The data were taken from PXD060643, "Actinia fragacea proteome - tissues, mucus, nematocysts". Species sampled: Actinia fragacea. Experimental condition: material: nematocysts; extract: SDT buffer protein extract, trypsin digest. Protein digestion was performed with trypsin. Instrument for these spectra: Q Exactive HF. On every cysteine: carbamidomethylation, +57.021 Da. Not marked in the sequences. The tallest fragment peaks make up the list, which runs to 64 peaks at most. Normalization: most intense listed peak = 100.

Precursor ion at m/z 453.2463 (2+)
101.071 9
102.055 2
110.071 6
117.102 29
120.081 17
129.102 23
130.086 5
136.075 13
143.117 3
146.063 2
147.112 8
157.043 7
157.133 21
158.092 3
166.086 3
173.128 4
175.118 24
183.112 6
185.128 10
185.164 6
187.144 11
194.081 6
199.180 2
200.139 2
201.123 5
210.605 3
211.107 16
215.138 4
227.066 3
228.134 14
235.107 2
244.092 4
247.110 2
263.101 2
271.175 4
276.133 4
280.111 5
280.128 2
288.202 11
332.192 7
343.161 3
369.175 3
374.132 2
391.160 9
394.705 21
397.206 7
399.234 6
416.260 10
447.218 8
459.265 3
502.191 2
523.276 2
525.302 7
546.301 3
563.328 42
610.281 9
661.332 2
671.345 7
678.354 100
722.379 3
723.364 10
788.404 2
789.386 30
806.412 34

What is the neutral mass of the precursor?
First m/z − 1.00728, then × 2: 904.478 Da.

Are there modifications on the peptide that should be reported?
No, there is none to report.

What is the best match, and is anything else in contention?
1. VQDFQIR	near certain

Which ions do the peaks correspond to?
175.118 -> y1 | 288.202 -> y2 | 416.260 -> y3 | 563.328 -> y4 | 678.354 -> y5 | 806.412 -> y6 | 228.134 -> b2 | 343.161 -> b3 | 158.092 -> y1-NH3 | 271.175 -> y2-NH3 | 399.234 -> y3-NH3 | 546.301 -> y4-NH3 | 661.332 -> y5-NH3 | 788.404 -> y6-H2O | 789.386 -> y6-NH3 | 394.705 -> y6-H2O 2+ | 211.107 -> b2-NH3 | 200.139 -> a2 | 235.107 -> internal DF-CO | 244.092 -> internal QD | 263.101 -> internal DF | 276.133 -> internal FQ | 391.160 -> internal QDF | 101.071 -> immonium Q | 120.081 -> immonium F

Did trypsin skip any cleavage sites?
No, none.

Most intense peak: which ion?
The peak at m/z 678.354 is the ion y5, which here means the last 5 residues (DFQIR), charge 1+.